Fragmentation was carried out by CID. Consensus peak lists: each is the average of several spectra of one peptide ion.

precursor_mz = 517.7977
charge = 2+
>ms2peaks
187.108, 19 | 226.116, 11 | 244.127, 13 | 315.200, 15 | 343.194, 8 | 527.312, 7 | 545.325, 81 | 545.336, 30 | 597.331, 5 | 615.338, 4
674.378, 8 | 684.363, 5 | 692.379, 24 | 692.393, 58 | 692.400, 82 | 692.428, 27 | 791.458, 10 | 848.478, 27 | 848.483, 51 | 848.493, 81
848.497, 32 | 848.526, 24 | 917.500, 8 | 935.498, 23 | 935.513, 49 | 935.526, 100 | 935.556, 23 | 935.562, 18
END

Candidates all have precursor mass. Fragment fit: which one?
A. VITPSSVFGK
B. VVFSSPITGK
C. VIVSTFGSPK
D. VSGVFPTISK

Candidate D: VSGVFPTISK. Count the b and y ions that match: 1 for A, 1 for B, 2 for C and 8 for D.

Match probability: 99%
Ions assigned: 545.325 y5; 692.400 y6; 791.458 y7; 848.483 y8; 935.526 y9; 187.108 b2; 244.127 b3; 343.194 b4; 527.312 y5-H2O; 674.378 y6-H2O; 917.500 y9-H2O; 226.116 b3-H2O; 315.200 a4